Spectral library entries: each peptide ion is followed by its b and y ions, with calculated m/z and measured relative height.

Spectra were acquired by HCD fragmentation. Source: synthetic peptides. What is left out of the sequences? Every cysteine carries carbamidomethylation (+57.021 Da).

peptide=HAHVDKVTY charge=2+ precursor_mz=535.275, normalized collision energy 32
182.081 : 44 "y1+"
209.103 : 100 "b2+"
283.129 : 82 "y2+"
344.680 : 32 "b6++"
346.162 : 14 "b3+"
394.214 : 38 "b7++"
431.227 : 20 "y7++"
444.738 : 49 "b8++"
445.231 : 38 "b4+"
466.745 : 14 "y8++"
510.292 : 6 "y4+"
560.258 : 30 "b5+"
625.319 : 11 "y5+"
688.353 : 26 "b6+"
724.388 : 11 "y6+"
787.421 : 18 "b7+"
861.446 : 32 "y7+"
888.469 : 6 "b8+"
932.484 : 10 "y8+"

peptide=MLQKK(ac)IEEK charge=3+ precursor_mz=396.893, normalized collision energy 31
147.113 : 59 "y1+"
245.132 : 14 "b2+"
276.155 : 67 "y2+"
336.199 : 3 "b5++"
344.697 : 3 "y5++"
373.190 : 3 "b3+"
405.198 : 38 "y3+"
408.745 : 32 "y6++"
472.774 : 17 "y7++"
518.282 : 63 "y4+"
529.316 : 54 "y8++"
671.391 : 8 "b5+"
688.388 : 82 "y5+"
816.483 : 100 "y6+"
944.541 : 9 "y7+"

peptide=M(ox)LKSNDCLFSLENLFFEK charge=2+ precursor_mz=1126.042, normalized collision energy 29
147.113 : 23 "y1+"
261.127 : 47 "b2+"
276.155 : 37 "y2+"
389.222 : 27 "b3+"
423.224 : 75 "y3+"
570.292 : 83 "y4+"
590.297 : 25 "b5+"
705.324 : 57 "b6+"
784.858 : 20 "b13++"
797.419 : 33 "y6+"
841.400 : 38 "b14++"
926.462 : 53 "y7+"
978.438 : 23 "b8+"
995.983 : 100 "y16++"
1039.546 : 25 "y8+"
1273.646 : 83 "y10+"
1325.623 : 18 "b11+"
1386.730 : 22 "y11+"
1546.761 : 55 "y12+"
1661.788 : 32 "y13+"
1681.792 : 20 "b14+"
1775.831 : 27 "y14+"
1828.861 : 20 "b15+"
1862.863 : 62 "y15+"

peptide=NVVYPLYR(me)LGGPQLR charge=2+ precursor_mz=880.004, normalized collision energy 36
175.119 : 29 "y1+"
214.119 : 100 "b2+"
288.203 : 2 "y2+"
313.187 : 67 "b3+"
455.783 : 2 "y8++"
476.250 : 3 "b4+"
513.314 : 5 "y4+"
570.336 : 3 "y5+"
627.357 : 18 "y6+"
642.383 : 9 "y11++"
723.914 : 7 "y12++"
740.441 : 18 "y7+"
773.449 : 5 "y13++"
822.983 : 2 "y14++"
1132.651 : 2 "b9+"
1283.758 : 7 "y11+"
1471.806 : 3 "b13+"
1584.890 : 3 "b14+"

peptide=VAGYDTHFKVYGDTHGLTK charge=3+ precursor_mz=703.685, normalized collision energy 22
147.113 : 4 "y1+"
171.113 : 25 "b2+"
228.134 : 6 "b3+"
248.160 : 2 "y2+"
418.266 : 2 "y4+"
496.246 : 7 "y9++"
506.225 : 2 "b5+"
510.251 : 5 "b9++"
545.780 : 4 "y10++"
559.785 : 8 "b10++"
609.828 : 4 "y11++"
641.317 : 9 "b11++"
656.373 : 4 "y6+"
669.828 : 4 "b12++"
727.341 : 6 "b13++"
744.331 : 3 "b7+"
751.891 : 5 "y13++"
771.400 : 3 "y7+"
777.865 : 3 "b14++"
802.415 : 8 "y14++"
828.421 : 11 "y8+"
846.394 : 3 "b15++"
859.928 : 16 "y15++"
891.400 : 2 "b8+"
931.447 : 6 "b17++"
941.460 : 12 "y16++"
969.971 : 100 "y17++"
981.971 : 3 "b18++"
991.484 : 11 "y9+"
1005.489 : 40 "y18++"
1019.495 : 2 "b9+"
1090.553 : 4 "y10+"

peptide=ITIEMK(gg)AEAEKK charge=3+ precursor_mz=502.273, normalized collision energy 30
147.113 : 11 "y1+"
215.139 : 49 "b2+"
275.208 : 18 "y2+"
404.250 : 4 "y3+"
457.266 : 3 "b4+"
459.256 : 5 "y7++"
475.287 : 11 "y4+"
524.776 : 32 "y8++"
589.298 : 49 "y9++"
604.330 : 13 "y5+"
645.840 : 100 "y10++"
675.367 : 29 "y6+"
696.364 : 99 "y11++"
917.505 : 15 "y7+"
1048.546 : 21 "y8+"
1177.588 : 17 "y9+"

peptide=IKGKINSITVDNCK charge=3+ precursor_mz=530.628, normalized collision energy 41
147.113 : 18 "y1+"
242.186 : 17 "b2+"
299.208 : 24 "b3+"
307.143 : 99 "y2+"
371.235 : 4 "b7++"
421.186 : 75 "y3+"
427.303 : 14 "b4+"
536.213 : 100 "y4+"
540.387 : 4 "b5+"
635.282 : 49 "y5+"
646.337 : 4 "y11++"
736.329 : 99 "y6+"
738.896 : 8 "y13++"
741.462 : 24 "b7+"
849.413 : 11 "y7+"
854.546 : 4 "b8+"
936.445 : 12 "y8+"
1050.488 : 12 "y9+"

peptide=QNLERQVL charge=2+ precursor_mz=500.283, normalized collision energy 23
132.102 : 57 "y1+"
231.170 : 24 "y2+"
243.109 : 39 "b2+"
356.193 : 13 "b3+"
359.229 : 3 "y3+"
379.232 : 9 "y6++"
385.201 : 46 "b6++"
434.735 : 100 "b7++"
515.330 : 31 "y4+"
641.337 : 17 "b5+"
644.373 : 66 "y5+"
757.457 : 76 "y6+"
769.395 : 28 "b6+"
868.464 : 15 "b7+"
871.500 : 25 "y7+"

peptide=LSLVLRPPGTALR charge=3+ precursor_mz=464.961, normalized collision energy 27
175.119 : 4 "y1+"
201.123 : 17 "b2+"
314.207 : 3 "b3+"
356.211 : 3 "y7++"
434.262 : 7 "y8++"
490.804 : 69 "y9++"
540.338 : 96 "y10++"
596.880 : 94 "y11++"
640.396 : 100 "y12++"
711.415 : 10 "y7+"
1105.673 : 1 "b11+"

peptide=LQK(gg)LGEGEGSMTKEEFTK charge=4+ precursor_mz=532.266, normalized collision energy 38
147.113 : 100 "y1+"
242.150 : 56 "b2+"
248.160 : 51 "y2+"
391.208 : 14 "y6++"
395.229 : 32 "y3+"
441.732 : 17 "y7++"
484.288 : 37 "b3+"
524.271 : 33 "y4+"
550.768 : 21 "y9++"
579.279 : 65 "y10++"
653.314 : 61 "y5+"
672.311 : 51 "y12++"
673.324 : 14 "b12++"
736.832 : 15 "y13++"
765.343 : 34 "y14++"
781.409 : 49 "y6+"
821.885 : 16 "y15++"
882.457 : 76 "y7+"
1013.497 : 25 "y8+"
1100.529 : 15 "y9+"
1157.551 : 31 "y10+"